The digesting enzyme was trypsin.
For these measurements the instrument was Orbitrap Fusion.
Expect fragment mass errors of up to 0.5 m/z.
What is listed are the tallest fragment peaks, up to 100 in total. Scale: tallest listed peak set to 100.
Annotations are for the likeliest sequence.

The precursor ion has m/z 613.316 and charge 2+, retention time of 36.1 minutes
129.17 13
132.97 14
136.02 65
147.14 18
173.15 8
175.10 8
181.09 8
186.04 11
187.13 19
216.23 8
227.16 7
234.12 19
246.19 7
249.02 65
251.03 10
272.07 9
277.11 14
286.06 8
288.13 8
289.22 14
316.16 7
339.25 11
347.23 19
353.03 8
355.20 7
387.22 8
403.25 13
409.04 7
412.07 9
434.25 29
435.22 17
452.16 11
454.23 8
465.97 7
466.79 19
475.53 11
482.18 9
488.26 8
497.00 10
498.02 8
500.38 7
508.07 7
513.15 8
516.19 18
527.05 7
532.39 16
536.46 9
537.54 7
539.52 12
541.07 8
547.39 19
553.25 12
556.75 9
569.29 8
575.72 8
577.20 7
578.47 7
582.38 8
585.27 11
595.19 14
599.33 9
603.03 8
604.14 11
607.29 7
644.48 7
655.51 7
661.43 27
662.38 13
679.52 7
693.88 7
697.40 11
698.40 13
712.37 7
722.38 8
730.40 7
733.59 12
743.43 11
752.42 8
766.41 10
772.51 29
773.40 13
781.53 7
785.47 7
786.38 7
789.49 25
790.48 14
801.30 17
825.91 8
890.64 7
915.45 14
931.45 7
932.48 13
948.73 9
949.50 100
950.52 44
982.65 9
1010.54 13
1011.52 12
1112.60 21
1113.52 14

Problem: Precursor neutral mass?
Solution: 1224.617 Da, where the mass equals 2 times (m/z − 1.00728).

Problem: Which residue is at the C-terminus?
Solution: K, that is, lysine.

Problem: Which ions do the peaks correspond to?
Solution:
y1: 147.14
y2: 234.12
y3: 347.23
y4: 434.25
y5: 547.39
y6: 661.43
y7: 789.49
y8: 949.50
y9: 1112.60
y9(2+): 556.75
b2: 277.11
y1-18: 129.17
y2-18: 216.23
y8-18: 931.45
y8-17: 932.48
a2: 249.02
imm Y: 136.02
y6+i: 662.38
y7+i: 790.48
y8+i: 950.52
y9+i: 1113.52

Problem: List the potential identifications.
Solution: {"LYC[+57.0215]QNLSLSK": "firm"}

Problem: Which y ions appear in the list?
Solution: y1, y2, y3, y4, y5, y6, y7, y8 and y9.

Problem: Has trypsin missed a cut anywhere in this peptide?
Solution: No missed sites.